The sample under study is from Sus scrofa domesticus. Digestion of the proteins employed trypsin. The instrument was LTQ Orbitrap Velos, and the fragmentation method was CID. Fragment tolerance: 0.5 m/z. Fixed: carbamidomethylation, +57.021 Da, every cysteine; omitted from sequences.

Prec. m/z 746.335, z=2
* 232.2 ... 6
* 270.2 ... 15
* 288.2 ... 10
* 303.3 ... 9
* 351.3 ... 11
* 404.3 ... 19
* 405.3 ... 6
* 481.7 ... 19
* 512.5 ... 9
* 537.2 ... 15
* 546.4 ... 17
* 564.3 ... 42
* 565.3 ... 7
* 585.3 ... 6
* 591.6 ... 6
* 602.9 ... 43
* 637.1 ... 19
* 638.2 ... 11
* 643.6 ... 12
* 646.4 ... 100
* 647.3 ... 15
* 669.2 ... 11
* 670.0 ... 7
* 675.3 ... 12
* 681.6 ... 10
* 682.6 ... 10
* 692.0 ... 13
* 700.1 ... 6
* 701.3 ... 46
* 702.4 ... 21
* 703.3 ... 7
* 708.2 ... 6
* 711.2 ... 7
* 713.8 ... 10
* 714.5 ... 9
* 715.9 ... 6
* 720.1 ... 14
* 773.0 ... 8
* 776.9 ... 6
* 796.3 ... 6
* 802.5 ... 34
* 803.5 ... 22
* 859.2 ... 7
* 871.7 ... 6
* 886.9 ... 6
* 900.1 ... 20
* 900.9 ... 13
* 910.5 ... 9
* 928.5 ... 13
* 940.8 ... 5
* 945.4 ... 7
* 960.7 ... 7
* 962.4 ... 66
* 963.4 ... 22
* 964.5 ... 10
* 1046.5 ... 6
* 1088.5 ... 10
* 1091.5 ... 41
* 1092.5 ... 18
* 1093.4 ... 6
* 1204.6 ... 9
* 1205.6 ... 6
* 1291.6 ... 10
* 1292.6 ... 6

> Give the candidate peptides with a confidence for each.
#1 SLSLECTHCTAGR (confidence 0.99)

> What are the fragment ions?
- y2, 232.2
- b3-H2O, 270.2
- b3, 288.2
- y3, 303.3
- y6^2, 351.3
- y4, 404.3
- y4 13C, 405.3
- y8^2, 481.7
- y9-H2O^2, 537.2
- y9^2, 546.4
- y5, 564.3
- y5 13C, 565.3
- y10^2, 602.9
- y11^2, 646.4
- y6, 701.3
- y6 13C, 702.4
- y7, 802.5
- y7 13C, 803.5
- b8-H2O, 910.5
- b8, 928.5
- y8-NH3, 945.4
- y8, 962.4
- y8 13C, 963.4
- b9, 1088.5
- y9, 1091.5
- y9 13C, 1092.5
- y10, 1204.6
- y10 13C, 1205.6
- y11, 1291.6
- y11 13C, 1292.6